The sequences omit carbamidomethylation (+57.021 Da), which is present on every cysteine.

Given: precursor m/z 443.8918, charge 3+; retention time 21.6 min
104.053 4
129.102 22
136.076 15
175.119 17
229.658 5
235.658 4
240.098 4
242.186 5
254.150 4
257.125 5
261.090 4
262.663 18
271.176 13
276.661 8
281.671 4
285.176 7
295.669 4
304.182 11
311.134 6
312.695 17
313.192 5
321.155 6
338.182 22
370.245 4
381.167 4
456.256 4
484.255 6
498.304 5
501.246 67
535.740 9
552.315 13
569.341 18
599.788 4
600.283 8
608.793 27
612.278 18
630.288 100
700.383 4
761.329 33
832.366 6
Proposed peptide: LKQQAMEYYR
Certainty: 99%
Alternatives: -
Chemical formula: C59H92N16O17S
Mass error: -0.9 ppm
Intensity explained: 77%
Cleavages seen: 9 of 9
Measured neutral mass: 1328.654 Da
Matched peaks: 104.053 imm(M) | 136.076 imm(Y) | 175.119 y1 | 242.186 b2 | 257.125 int(QQ) | 261.090 int(ME) | 276.661 b5-NH3^2+ | 285.176 b5^2+ | 321.155 y2-NH3 | 338.182 y2 | 370.245 b3 | 381.167 y5^2+ | 456.256 int(KQQA) | 498.304 b4 | 501.246 y3 | 535.740 y8-H2O^2+ | 552.315 b5-NH3 | 569.341 b5 | 599.788 y9-H2O^2+ | 600.283 y9-NH3^2+ | 608.793 y9^2+ | 612.278 y4-H2O | 630.288 y4 | 700.383 b6 | 761.329 y5 | 832.366 y6

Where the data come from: Sample details: run type: standard. For these spectra the fragmentation method was HCD. These are synthetic peptides, not a digest.